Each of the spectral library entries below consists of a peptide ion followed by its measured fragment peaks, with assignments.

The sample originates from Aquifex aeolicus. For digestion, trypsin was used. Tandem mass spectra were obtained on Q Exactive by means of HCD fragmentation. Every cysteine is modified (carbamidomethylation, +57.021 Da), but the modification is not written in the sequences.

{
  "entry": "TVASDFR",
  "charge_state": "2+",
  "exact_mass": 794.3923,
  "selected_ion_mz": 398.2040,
  "mz_array": [155.118, 157.134, 158.093, 173.129, 175.087, 175.119, 177.428, 183.113, 183.149, 185.129, 185.165, 195.088, 197.128, 199.072, 199.181, 200.139, 201.123, 211.144, 213.160, 215.139, 218.153, 226.155, 228.134, 235.144, 244.166, 246.181, 247.185, 274.102, 283.112, 305.160, 310.139, 311.107, 322.188, 323.154, 327.167, 341.218, 354.213, 358.209, 360.195, 366.210, 455.261, 485.310, 524.247, 531.291, 532.295, 553.299, 565.274, 568.346, 577.277, 578.259, 582.251, 587.313, 595.284, 609.326, 658.355, 680.359, 683.279, 691.415, 694.355, 695.345, 698.120],
  "intensity_array": [35, 40, 19, 999, 12, 100, 13, 47, 32, 17, 48, 23, 68, 23, 12, 202, 139, 15, 14, 108, 13, 22, 64, 18, 176, 12, 15, 18, 26, 34, 134, 14, 546, 15, 47, 15, 18, 47, 15, 74, 221, 17, 86, 19, 21, 121, 16, 74, 44, 22, 27, 33, 806, 34, 28, 56, 20, 25, 36, 46, 14],
  "ion": ["", "", "y1-NH3", "a2", "", "y1", "", "b2-H2O", "", "", "", "", "", "", "", "", "b2", "", "", "", "", "", "", "", "a3", "", "", "internal-ASD", "", "y2-NH3", "", "", "y2", "", "", "", "", "", "", "", "", "", "y4", "", "", "", "", "", "y5-H2O", "y5-NH3", "", "", "y5", "", "", "", "", "", "y6", "", ""]
}
Posterior probability: 0.98

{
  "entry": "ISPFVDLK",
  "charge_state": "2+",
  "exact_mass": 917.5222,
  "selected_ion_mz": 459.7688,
  "mz_array": [155.081, 157.133, 167.055, 169.097, 169.133, 171.112, 173.129, 175.118, 183.113, 183.149, 186.123, 187.143, 197.128, 199.180, 201.123, 215.139, 217.082, 217.134, 219.148, 225.043, 229.118, 239.094, 243.133, 243.156, 245.128, 247.142, 258.145, 260.197, 261.155, 265.120, 295.104, 299.062, 310.175, 328.130, 344.199, 359.709, 360.155, 360.221, 362.174, 375.225, 379.206, 397.092, 403.231, 414.236, 468.256, 474.293, 486.297, 513.214, 523.290, 578.238, 617.335, 619.347, 621.367, 644.372, 649.272, 660.345, 672.418, 693.361, 718.415, 720.314, 736.389, 783.414, 805.445, 858.511],
  "intensity_array": [139, 268, 326, 134, 285, 155, 584, 353, 210, 173, 215, 279, 270, 416, 913, 474, 190, 434, 139, 631, 233, 502, 167, 135, 471, 127, 188, 999, 741, 147, 139, 241, 125, 156, 142, 471, 124, 325, 156, 320, 125, 137, 141, 155, 156, 297, 170, 144, 134, 131, 157, 319, 490, 158, 149, 188, 161, 208, 755, 262, 284, 140, 283, 126],
  "ion": ["", "", "", "", "", "", "a2", "", "b2-H2O", "", "", "", "", "", "b2", "", "", "", "", "", "", "", "", "", "", "", "", "y2", "", "", "", "", "", "", "internal-PFV", "y6++", "", "", "internal-FVD", "y3", "", "", "y7++", "", "", "y4", "", "", "", "", "", "", "y5", "", "", "", "", "", "y6", "", "", "", "y7", ""]
}
Posterior probability: 0.99

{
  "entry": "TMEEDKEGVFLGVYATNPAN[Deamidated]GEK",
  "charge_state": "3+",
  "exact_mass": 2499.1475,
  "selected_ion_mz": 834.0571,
  "mz_array": [157.097, 170.611, 205.100, 233.094, 235.105, 243.078, 274.508, 277.084, 333.179, 344.124, 362.136, 377.177, 448.204, 598.279, 607.254, 616.294, 654.812, 712.300, 712.797, 730.331, 777.364, 831.385, 902.420, 995.453, 1019.449, 1047.500, 1065.483, 1166.500, 1221.567, 1277.565, 1279.570, 1336.595, 1337.626, 1435.686],
  "intensity_array": [362, 110, 245, 221, 133, 115, 121, 174, 209, 115, 117, 148, 299, 168, 172, 828, 263, 201, 229, 304, 170, 578, 803, 164, 414, 234, 999, 261, 364, 208, 180, 251, 208, 167],
  "ion": ["internal-GV", "", "a2", "b2", "internal-YA", "", "", "", "y3", "b3-H2O", "b3", "", "y4", "y6-H2O", "", "y6", "", "", "", "y7", "", "y8", "y9", "", "b9", "", "y10", "b10", "y12", "", "b11", "b12", "", "b13"]
}
Posterior probability: 0.98

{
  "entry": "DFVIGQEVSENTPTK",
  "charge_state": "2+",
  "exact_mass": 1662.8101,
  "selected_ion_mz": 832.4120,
  "mz_array": [175.119, 185.164, 186.086, 197.128, 198.045, 201.125, 215.138, 216.097, 231.220, 235.107, 242.149, 263.102, 263.138, 271.140, 277.247, 287.135, 299.170, 311.173, 317.151, 329.183, 340.161, 345.214, 356.110, 357.124, 358.173, 362.171, 374.118, 401.219, 439.231, 443.265, 446.261, 453.247, 457.241, 471.256, 525.305, 552.313, 553.310, 560.304, 570.327, 603.774, 709.708, 776.376, 779.884, 780.396, 869.389, 875.446, 986.486, 1004.480, 1087.523, 1088.510, 1097.493, 1132.557, 1154.548, 1172.542, 1173.563, 1177.544, 1189.569, 1226.540, 1285.615, 1302.650, 1304.631, 1439.685],
  "intensity_array": [87, 67, 55, 49, 40, 63, 46, 81, 39, 369, 94, 999, 130, 54, 42, 78, 59, 63, 51, 56, 62, 181, 55, 42, 106, 538, 61, 50, 171, 70, 99, 108, 154, 288, 119, 170, 106, 74, 179, 55, 58, 256, 186, 123, 74, 179, 51, 225, 89, 59, 86, 90, 53, 125, 106, 81, 715, 139, 54, 303, 51, 62],
  "ion": ["", "", "internal-GQ", "", "", "", "", "internal-NT", "", "a2", "", "b2", "", "", "", "", "internal-IGQ", "", "", "", "", "y3", "", "", "", "b3", "", "", "", "", "y4", "", "b4-H2O", "", "", "", "", "y5", "", "", "", "y7", "", "", "", "y8", "y9-H2O", "y9", "", "", "", "y10", "", "y11-NH3", "", "", "y11", "", "y12-NH3", "y12", "", ""]
}
Posterior probability: 0.99